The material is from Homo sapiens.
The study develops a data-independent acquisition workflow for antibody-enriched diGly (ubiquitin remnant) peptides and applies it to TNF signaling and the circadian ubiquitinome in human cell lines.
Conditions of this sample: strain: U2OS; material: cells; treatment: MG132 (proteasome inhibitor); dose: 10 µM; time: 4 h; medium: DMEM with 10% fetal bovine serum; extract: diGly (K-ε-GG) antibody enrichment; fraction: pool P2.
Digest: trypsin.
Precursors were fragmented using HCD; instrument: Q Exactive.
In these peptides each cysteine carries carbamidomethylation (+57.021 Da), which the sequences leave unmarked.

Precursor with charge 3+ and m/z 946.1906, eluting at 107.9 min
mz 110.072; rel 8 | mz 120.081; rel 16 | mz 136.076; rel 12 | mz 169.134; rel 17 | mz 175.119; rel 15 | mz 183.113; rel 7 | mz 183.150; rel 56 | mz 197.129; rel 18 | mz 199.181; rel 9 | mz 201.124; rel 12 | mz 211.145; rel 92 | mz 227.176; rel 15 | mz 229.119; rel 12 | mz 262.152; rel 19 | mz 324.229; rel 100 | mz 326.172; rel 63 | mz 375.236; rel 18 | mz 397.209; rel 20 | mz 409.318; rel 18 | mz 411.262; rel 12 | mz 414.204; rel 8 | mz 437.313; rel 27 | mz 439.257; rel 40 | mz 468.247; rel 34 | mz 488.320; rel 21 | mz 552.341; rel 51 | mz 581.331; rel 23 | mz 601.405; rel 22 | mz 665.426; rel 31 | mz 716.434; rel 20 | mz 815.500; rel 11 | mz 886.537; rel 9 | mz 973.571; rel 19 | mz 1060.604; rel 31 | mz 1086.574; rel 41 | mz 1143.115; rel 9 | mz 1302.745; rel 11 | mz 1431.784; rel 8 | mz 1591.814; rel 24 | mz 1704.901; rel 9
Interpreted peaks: 169.134 [int PV-CO], 175.119 [y1], 183.150 [int PL-CO], 197.129 [int PV], 199.181 [int LL-CO], 201.124 [a2], 211.145 [int PL], 227.176 [int LL], 229.119 [b2], 262.152 [y2], 324.229 [int PLL], 326.172 [b3], 375.236 [y3], 397.209 [int PVEA], 411.262 [a4], 437.313 [int PLLL], 439.257 [b4], 468.247 [int PVEAA], 488.320 [y4], 552.341 [b5], 581.331 [int PVEAAI], 601.405 [y5], 665.426 [b6], 716.434 [y6], 815.500 [y7], 886.537 [y8], 973.571 [y9], 1060.604 [y10], 1086.574 [y19^2], 1143.115 [y20^2], 1302.745 [y11], 1431.784 [y12], 1591.814 [y13], 1704.901 [y14]
Peptide: LDPLLLPVEAAICEK[GG]SSAVDILLSR
Assignment confidence: 0.99
PTMs: a diglycine remnant of ubiquitin on K15; Theoretical neutral mass: 2835.5416 Da; Share of listed intensity explained: 93%; Bonds covered: 19 of 24; Protein: Krueppel-like factor 7 (KLF7, O75840); Organism: Homo sapiens; Observed mass: 2835.550 Da; Stretches of unproven order: L1-D2, P7-A11